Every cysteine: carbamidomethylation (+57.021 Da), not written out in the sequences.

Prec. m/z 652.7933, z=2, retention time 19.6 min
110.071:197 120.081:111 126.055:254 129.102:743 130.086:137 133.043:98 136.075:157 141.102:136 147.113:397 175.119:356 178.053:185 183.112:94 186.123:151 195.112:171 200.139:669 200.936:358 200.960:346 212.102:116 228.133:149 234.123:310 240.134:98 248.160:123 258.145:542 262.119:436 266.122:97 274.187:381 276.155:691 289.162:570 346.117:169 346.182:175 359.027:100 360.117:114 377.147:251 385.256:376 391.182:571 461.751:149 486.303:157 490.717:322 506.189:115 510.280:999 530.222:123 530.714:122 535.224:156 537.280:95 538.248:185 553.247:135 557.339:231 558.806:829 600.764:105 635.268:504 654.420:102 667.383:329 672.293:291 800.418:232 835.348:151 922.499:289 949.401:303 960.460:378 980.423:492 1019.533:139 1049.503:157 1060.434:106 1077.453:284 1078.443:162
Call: NIQNYHMDNR - 99%
Chemical formula: C53H81N19O18S; Precursor mass error: -0.6 ppm; Intensity explained: 21%; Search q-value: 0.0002; Protein match: Peptidoglycan-recognition protein (PGRP-SC2, E2RYF5); Position in protein: 69-78; Species: Tenebrio molitor
Ions assigned: Imm-H at 110.071 | Imm-Y at 136.075 | y_1 at 175.119 | a_2 at 200.139 | b_2 at 228.133 | y_2 at 289.162 | y_8-H2O 2+ at 530.222 | y_8-NH3 2+ at 530.714 | y_4 at 535.224 | y_5 at 672.293 | y_6 at 835.348 | y_7 at 949.401 | y_8-NH3 at 1060.434 | y_8 at 1077.453

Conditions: Origin (species): Tenebrio molitor. The study profiles the proteomes of adult yellow mealworm gonads to follow reproductive ageing. Ovaries and testes were taken from one eclosion cohort at 1, 20 and 50 days after eclosion: newly emerged adults, peak oviposition and post-peak. Conditions of this sample: material: ovary; time: 1 days post-eclosion. The protease here was trypsin. Tandem mass spectra were obtained on Q Exactive HF by means of HCD fragmentation.